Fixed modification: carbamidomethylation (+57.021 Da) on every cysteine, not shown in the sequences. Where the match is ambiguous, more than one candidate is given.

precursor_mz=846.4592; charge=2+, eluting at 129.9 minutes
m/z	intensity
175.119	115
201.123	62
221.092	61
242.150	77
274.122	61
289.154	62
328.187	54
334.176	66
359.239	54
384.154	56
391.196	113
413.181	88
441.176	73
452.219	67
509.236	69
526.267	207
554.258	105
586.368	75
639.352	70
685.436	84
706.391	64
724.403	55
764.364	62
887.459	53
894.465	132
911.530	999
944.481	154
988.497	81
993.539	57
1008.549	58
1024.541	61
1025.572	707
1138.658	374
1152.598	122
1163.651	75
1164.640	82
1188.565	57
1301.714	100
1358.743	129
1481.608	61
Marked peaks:
175.119: y1 +R
359.239: y3 +AI
586.368: y5 +NI
685.436: y6 +V
911.530: y8 +PE
1025.572: y9 +N
1138.658: y10 +I
1301.714: y11 +Y
1358.743: y12 +G
334.176: b3 +LGY
391.196: b4 +G
554.258: b5 +Y
1008.549: y9-NH3
764.364: b7-NH3
526.267: a5
221.092: GY internal
384.154: YGY internal
441.176: GYGY internal
Proposed sequence: LGYGYINPEVNIAIR
Confidence: high
PTMs: none
Theoretical neutral mass: 1690.9043 Da
Error: -0.2 ppm
Intensity explained: 67%
Source protein: PUA domain-containing protein (aq_2071, O67850)
Position in protein: 49-63
Organism: Aquifex aeolicus
Measured neutral mass: 1690.904 Da

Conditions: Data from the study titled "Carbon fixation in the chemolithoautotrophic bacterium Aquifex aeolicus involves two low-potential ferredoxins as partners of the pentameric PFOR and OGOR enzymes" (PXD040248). Sample organism: Aquifex aeolicus. Sample details: strain: VF5; material: cells; medium: SME mineral medium with thiosulfate under H2/CO2; time: late exponential phase; extract: total protein extract (5% SDS), S-Trap digestion. The proteins had been digested by trypsin. Instrument: Q Exactive; fragmentation: HCD.